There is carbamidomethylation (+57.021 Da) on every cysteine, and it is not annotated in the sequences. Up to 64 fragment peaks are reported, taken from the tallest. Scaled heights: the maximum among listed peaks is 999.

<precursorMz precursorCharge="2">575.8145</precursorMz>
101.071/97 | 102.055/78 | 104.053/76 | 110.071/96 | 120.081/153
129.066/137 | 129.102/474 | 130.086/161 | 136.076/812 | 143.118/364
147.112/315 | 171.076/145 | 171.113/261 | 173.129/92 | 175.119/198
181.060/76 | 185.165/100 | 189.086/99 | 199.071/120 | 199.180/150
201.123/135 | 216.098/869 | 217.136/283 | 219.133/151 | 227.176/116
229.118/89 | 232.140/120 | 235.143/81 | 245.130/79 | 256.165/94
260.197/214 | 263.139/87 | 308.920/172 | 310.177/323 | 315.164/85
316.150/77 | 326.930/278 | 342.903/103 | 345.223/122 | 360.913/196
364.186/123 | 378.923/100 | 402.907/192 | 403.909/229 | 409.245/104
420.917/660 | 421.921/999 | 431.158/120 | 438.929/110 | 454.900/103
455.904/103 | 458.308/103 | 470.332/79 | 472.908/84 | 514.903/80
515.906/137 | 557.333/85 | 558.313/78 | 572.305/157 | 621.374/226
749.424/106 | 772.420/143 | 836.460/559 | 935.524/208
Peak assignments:
- 175.119: y1
- 232.140: y2
- 345.223: y3
- 458.308: y4
- 621.374: y5
- 749.424: y6
- 836.460: y7
- 935.524: y8
- 216.098: b2
- 315.164: b3
- 199.071: b2-NH3
- 101.071: imm. Q
- 136.076: imm. Y
Suggested sequence: TNVSQYIIGR (99%)
PTMs: none
Monoisotopic mass: 1149.6142 Da
Bonds covered: 8 of 9
Source protein: SAC domain-containing protein (H312_01770, A0A059F0J4)
Residues: 359-368
Order not fixed by the main ion series: T1-N2

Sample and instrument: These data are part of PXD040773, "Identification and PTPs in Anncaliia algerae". Source species: Anncaliia algerae. Recorded for this sample: material: purified polar tubes from germinated spores; extract: 2.5% SDS extract. Digested with trypsin. The peptide ions were fragmented by HCD; the mass spectrometer was Q Exactive HF.